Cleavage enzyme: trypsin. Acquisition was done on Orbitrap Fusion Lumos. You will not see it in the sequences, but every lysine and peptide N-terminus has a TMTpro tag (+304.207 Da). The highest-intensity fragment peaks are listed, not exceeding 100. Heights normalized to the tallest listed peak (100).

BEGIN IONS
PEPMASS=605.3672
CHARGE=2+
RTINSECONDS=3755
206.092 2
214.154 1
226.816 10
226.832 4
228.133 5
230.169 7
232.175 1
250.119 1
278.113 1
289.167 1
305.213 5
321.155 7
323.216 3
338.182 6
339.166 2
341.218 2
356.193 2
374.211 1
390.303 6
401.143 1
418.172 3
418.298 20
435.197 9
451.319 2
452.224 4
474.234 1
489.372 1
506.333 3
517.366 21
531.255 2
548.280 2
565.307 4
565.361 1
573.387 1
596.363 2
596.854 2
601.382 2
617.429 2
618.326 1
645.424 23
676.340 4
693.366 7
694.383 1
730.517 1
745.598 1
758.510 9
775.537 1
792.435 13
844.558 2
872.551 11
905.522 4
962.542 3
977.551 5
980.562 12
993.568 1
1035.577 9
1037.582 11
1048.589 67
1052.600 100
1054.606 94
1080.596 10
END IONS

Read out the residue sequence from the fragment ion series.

The neutral mass of the precursor (m/z 605.3672, 2+) is 1208.720 Da.

Reading the y ions from the C-terminus, with water plus a proton (19.018) as the start:
y2 338.182: +319.164 = a gap, perhaps R + Y
y3 452.224: +114.042 = N
y4 565.307: +113.083 = L/I
y5 693.366: +128.059 = Q
y6 792.435: +99.069 = V
The gap from the last y ion to the whole peptide (MH+) is 417.29, which corresponds to L/I with the terminal +304.21

Beginning at a proton (1.007), read the b ions from the N-terminus:
b1 418.298: +417.291 = L/I with the terminal +304.21
b2 517.366: +99.068 = V
b3 645.424: +128.058 = Q
b4 758.510: +113.086 = L/I
b5 872.551: +114.041 = N
From: last b ion; to: whole peptide (MH+ - H2O); difference: 319.17 = a gap, perhaps R + Y

These steps get as far as LVQLN{319.164}, leaving the gaps open. Any L could be I.

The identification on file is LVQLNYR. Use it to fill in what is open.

319.164: YR, 319.164 by calculation
Its calculated mass is 1208.720 Da, and the precursor gives 1208.720.

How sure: almost certain
Marked peaks: y2 (338.18); y3 (452.22); y4 (565.31); y5 (693.37); y6 (792.44); b1 (418.30); b2 (517.37); b3 (645.42); b4 (758.51); b5 (872.55); y2-NH3 (321.16); y3-NH3 (435.20); y4-NH3 (548.28); y5-NH3 (676.34); a1 (390.30); a2 (489.37); a3 (617.43); a4 (730.52); a5 (844.56); parent-H2O^2+ (596.36); parent-NH3^2+ (596.85); internal VQL (341.22); internal QLN (356.19); cleaved tag (305.21)